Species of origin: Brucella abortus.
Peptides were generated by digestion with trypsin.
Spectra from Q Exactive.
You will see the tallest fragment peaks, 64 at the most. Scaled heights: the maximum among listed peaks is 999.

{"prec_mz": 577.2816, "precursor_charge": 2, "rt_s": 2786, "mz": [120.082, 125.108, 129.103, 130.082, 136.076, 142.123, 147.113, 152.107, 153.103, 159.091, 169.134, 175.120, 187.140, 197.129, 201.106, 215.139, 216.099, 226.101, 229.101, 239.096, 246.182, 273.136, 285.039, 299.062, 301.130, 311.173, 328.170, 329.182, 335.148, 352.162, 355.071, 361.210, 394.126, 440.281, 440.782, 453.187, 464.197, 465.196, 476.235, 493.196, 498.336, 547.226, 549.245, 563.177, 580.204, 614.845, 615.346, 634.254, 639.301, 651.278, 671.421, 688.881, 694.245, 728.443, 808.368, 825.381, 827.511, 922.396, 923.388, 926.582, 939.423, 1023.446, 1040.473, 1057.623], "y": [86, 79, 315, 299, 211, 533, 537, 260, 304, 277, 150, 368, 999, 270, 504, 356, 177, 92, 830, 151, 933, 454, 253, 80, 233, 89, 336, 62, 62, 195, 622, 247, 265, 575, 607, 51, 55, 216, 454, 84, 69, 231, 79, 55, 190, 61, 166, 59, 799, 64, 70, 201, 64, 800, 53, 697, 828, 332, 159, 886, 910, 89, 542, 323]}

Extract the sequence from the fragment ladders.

Precursor record: m/z 577.2816 | charge 2+ | neutral mass 1152.549 Da.

We read the y series from the C-terminus, starting from water plus a proton (19.018):
y1 147.113: +128.095 = K
y2 246.182: +99.069 = V
y3 361.210: +115.028 = D
y4 476.235: +115.025 = D
y5 639.301: +163.066 = Y
y6 825.381: +186.080 = W
y7 939.423: +114.042 = N
y8 1040.473: +101.050 = T
From: last y ion; to: whole peptide (MH+); difference: 113.08 = L/I

b fragments, read from the N-terminus, starting with one proton (1.007):
b2 215.139: +214.132 = a gap that may be L/I + T (this step gives no order)
b3 329.182: +114.043 = N

Peptide matched to the spectrum: LTNWYDDVK, computed mass 1152.545 Da. Telling L from I takes more than these masses.

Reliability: 99%
Fragment annotation: y1-18 129.103, imm(Y) 136.076, y1 147.113, imm(W) 159.091, b2-18 197.129, b2 215.139, y2 246.182, b3-18 311.173, b3 329.182, y3 361.210, int(YDD) 394.126, int(NWY) 464.197, y4 476.235, int(YDDV) 493.196, int(WYDD) 580.204, y5 639.301, y6 825.381, y7-17 922.396, y7 939.423, y8-17 1023.446, y8 1040.473